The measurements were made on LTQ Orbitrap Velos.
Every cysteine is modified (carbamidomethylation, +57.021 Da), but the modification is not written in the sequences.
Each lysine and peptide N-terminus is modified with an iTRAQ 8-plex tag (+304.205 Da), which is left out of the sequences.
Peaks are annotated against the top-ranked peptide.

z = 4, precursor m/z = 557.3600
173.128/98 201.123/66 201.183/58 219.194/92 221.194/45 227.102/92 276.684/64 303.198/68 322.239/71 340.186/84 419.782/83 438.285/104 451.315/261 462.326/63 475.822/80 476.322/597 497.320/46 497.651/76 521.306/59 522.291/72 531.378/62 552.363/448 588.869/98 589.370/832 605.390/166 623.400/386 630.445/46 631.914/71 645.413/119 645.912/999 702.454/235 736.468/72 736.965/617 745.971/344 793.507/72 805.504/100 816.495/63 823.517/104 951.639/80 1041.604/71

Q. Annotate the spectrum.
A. 645.912 is b6 2+ | 589.370 is b5 2+ | 736.965 is b8-H2O 2+ | 476.322 is b3 2+ | 552.363 is y2 | 623.400 is y3 | 745.971 is b8 2+ | 451.315 is y1 | 702.454 is b7 2+ | 605.390 is y3-H2O | 823.517 is y5 | 805.504 is y5-H2O | 173.128 is internal IS-CO | 227.102 is internal PE | 340.186 is internal IPE | 419.782 is b2 2+ | 951.639 is b3 | 793.507 is b9-H2O 2+ | 303.198 is y3-H2O 2+ | 201.123 is internal IS | 276.684 is y2 2+

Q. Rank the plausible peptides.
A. KTIPELISLATK (high)

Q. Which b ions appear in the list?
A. b2, b3, b5, b6, b7 and b8.